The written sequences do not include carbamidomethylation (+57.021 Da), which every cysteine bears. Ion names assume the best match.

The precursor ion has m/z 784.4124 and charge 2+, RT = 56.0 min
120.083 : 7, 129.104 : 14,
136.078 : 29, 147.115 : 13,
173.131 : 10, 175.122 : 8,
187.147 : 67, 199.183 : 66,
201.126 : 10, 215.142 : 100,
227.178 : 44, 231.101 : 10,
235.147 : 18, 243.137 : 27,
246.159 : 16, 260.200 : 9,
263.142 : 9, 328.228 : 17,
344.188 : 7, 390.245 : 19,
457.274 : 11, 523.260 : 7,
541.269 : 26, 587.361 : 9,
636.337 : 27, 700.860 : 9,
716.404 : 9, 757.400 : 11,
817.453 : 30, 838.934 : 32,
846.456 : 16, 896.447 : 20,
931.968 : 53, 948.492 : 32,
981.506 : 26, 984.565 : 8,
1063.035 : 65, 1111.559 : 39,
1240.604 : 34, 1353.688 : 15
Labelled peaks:
y1	147.115
y2	260.200
y5	587.361
y6	716.404
y7	817.453
y8	948.492
y9	1111.559
y10	1240.604
y11	1353.688
b2	215.142
b3	328.228
b4	457.274
y1-H2O	129.104
a2	187.147
LI-CO internal	199.183
LI internal	227.178
TE internal	231.101
IE internal	243.137
immonium Y	136.078
Proposed peptide: TLIEYMTENNVLK
Confidence: 90%
Next best: none
Calculated mass: 1566.7963 Da
Precursor mass error: +8.9 ppm
Matched intensity: 59%
Bond coverage: 9 of 12
Organism: Carnobacterium maltaromaticum
Observed mass: 1566.810 Da
Order taken from the database: T1-L2, N9-V11

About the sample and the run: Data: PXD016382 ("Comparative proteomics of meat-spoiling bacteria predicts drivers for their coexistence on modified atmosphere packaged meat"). The enzyme used for digestion was trypsin. Recorded with HCD fragmentation (instrument: Q Exactive HF-X).